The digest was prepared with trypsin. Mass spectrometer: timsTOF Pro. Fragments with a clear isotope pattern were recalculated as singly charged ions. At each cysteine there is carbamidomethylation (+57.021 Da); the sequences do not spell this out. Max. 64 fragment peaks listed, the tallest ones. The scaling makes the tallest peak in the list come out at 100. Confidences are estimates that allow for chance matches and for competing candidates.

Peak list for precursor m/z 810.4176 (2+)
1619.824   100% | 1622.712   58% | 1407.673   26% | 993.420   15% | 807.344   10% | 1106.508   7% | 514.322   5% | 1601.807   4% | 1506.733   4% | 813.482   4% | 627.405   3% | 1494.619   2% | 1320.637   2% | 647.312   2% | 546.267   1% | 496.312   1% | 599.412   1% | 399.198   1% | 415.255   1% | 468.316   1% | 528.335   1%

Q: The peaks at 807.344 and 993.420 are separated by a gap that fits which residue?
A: Peak-to-peak difference 186.076; matches tryptophan (W), residue mass 186.079.

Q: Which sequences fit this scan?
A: {"IVSK(hib)LWCTFHDK": "high"}

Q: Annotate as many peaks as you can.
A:
399.198 → y_3
546.267 → y_4
647.312 → y_5
807.344 → y_6
993.420 → y_7
1106.508 → y_8
1320.637 → y_9
1407.673 → y_10
1506.733 → y_11
514.322 → b_4
627.405 → b_5
813.482 → b_6
496.312 → b_4-H2O
599.412 → a_5
1619.824 → precursor
415.255 → internal-SK(hib)L

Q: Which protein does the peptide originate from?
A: Aldo-keto reductase family 1 member B1 (Akr1b1, P45376), residues 75 to 86.